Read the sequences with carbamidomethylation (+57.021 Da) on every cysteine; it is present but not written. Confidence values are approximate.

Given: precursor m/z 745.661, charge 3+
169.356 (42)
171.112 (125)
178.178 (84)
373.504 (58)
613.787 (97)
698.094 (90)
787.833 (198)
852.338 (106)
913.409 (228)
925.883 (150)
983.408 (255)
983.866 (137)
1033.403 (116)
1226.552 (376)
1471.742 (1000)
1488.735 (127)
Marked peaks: 913.409 y7; 1226.552 y10 +PDT; 613.787 y10++; 787.833 y13++ +SCT; 852.338 y14++ +E; 925.883 y15++ +F; 983.408 y16++ +D; 171.112 b2 +VA
ID: VAVDFESCTPDTPEM[Oxidation]HQQK 0.90
Molecular formula: C93H143N25O35S2
Theoretical neutral mass: 2233.9620 Da
Matched intensity: 48%
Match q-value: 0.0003
From protein: Caspase drICE (Drice, O01382)
Protein's organism: Drosophila melanogaster
Measured neutral mass: 2233.961 Da

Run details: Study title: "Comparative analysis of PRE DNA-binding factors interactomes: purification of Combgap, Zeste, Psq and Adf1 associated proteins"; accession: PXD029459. The analysed material came from Drosophila melanogaster. The protease used was trypsin. What were the spectra measured on? Orbitrap Fusion Lumos.